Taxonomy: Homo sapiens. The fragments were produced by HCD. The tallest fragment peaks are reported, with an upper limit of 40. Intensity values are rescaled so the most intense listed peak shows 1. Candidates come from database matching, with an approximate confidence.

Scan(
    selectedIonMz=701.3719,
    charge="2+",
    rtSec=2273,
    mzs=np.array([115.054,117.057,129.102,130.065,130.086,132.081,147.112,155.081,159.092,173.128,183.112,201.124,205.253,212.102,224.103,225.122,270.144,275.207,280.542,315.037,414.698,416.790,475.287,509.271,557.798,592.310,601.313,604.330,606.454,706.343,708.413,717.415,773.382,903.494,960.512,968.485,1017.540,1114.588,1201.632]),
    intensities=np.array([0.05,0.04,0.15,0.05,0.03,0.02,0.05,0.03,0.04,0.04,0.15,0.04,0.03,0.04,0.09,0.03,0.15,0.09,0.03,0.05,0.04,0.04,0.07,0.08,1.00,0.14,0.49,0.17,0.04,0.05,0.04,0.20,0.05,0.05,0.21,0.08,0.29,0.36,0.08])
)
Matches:
1) LSSPGGWLEAEKK - 99%
Chemical formula: C63H100N16O20 | Mass error: -0.5 ppm | Share of listed intensity explained: 84% | Protein match: Protein-lysine methyltransferase METTL21C (METTL21C, Q5VZV1) | Protein's organism: Homo sapiens | Measured neutral mass: 1400.729 Da
Peaks accounted for: 147.112: y1+ | 275.207: y2+ | 475.287: y4+ | 604.330: y5+ | 717.415: y6+ | 903.494: y7+ | 960.512: y8+ | 1017.540: y9+ | 509.271: y9++ | 1114.588: y10+ | 557.798: y10++ | 1201.632: y11+ | 601.313: y11++ | 201.124: b2+ | 129.102: y1-H2O+ | 130.086: y1-NH3+ | 592.310: y11-H2O++ | 183.112: b2-H2O+ | 270.144: b3-H2O+ | 173.128: a2+ | 155.081: internal PG | 212.102: internal PGG | 159.092: imm W